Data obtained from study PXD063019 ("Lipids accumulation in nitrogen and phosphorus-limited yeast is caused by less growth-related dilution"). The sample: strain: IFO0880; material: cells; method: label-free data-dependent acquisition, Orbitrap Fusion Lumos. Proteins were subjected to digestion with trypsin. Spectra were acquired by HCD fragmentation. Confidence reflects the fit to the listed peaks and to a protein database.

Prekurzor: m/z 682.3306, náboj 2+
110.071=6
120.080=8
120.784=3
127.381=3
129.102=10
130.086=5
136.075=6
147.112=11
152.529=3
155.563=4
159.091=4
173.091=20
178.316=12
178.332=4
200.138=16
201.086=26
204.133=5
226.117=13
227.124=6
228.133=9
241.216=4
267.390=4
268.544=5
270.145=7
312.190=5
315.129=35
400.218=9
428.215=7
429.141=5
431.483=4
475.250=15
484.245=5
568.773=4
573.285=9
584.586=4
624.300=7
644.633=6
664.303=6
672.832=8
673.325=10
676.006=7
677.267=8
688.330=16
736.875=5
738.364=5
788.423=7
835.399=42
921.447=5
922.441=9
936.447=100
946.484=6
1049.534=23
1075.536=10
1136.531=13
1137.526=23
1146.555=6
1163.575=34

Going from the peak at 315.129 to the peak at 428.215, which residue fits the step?
That is a gap of 113.086, so it matches leucine or isoleucine (L/I) (residue mass 113.084).

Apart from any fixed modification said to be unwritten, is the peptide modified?
Yes, list N-ethylmaleimide on C7.

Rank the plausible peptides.
AENLTFC[Nethylmaleimide]EAIK
Chance of being right: 0.99

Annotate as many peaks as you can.
y1 = 147.112; y5 = 688.330; y6 = 835.399; y7 = 936.447; y8 = 1049.534; y9 = 1163.575; b2 = 201.086; b3 = 315.129; b4 = 428.215; y1-H2O = 129.102; y1-NH3 = 130.086; y9-NH3 = 1146.555; y9-H2O^2 = 573.285; a2 = 173.091; a4 = 400.218; p-H2O^2 = 673.325; internal NL-CO = 200.138; internal NL = 228.133; internal C[Nethylmaleimide]EA = 429.141; imm. F = 120.080

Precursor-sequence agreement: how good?
That is an error of -1.7 ppm, since the calculated m/z is 682.3318.

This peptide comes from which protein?
RHTO0S17e01574g1_1 (RHTO0S_17e01574g, A0A061BG53, Rhodotorula toruloides), residues 531 to 541; number of other genes with the same peptide: 3.